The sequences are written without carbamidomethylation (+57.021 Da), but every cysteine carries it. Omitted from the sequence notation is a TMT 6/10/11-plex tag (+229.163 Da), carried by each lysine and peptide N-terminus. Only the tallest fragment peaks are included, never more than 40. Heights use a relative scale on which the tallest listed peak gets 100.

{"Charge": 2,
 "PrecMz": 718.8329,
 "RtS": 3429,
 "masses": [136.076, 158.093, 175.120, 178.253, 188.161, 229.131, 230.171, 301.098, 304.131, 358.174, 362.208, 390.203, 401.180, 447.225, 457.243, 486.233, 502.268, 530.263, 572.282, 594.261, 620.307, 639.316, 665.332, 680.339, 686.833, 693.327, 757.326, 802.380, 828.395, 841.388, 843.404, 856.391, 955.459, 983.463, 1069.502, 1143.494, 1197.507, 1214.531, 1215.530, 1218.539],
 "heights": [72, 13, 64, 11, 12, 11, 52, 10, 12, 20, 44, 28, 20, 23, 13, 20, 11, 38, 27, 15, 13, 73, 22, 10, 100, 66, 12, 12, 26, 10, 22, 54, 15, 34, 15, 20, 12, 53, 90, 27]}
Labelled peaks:
y1 175.120
y5 680.339
y6 843.404
b1 390.203
b2 447.225
b3 594.261
b4 757.326
y1-NH3 158.093
y3-NH3 401.180
y8-CH4SO 983.463
b3-CH4SO 530.263
b4-CH4SO 693.327
b5-CH4SO 856.391
b6-CH4SO 955.459
b7-CH4SO 1069.502
a1 362.208
parent-CH4SO^2+ 686.833
immonium Y 136.076
intact tag 230.171
First choice: CGM(+15.99)YYVNER
Probability correct: 98%
Modified residues: oxidation on M3
Molecular formula: C58[13C]4H94N15[15N]O19S2
Theoretical neutral mass: 1435.6427 Da
Matched intensity: 58%
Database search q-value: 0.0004
Protein: Small ribosomal subunit protein uS2 (rpsB, B8FRG5)
Protein positions: 87-95
Precursor neutral mass: 1435.651 Da
Order not fixed by the main ion series: Y5-E8

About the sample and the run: Origin (species): Desulfitobacterium hafniense DCB-2. Proteins were proteolysed with trypsin. Run on Orbitrap Fusion Lumos, fragmented with HCD.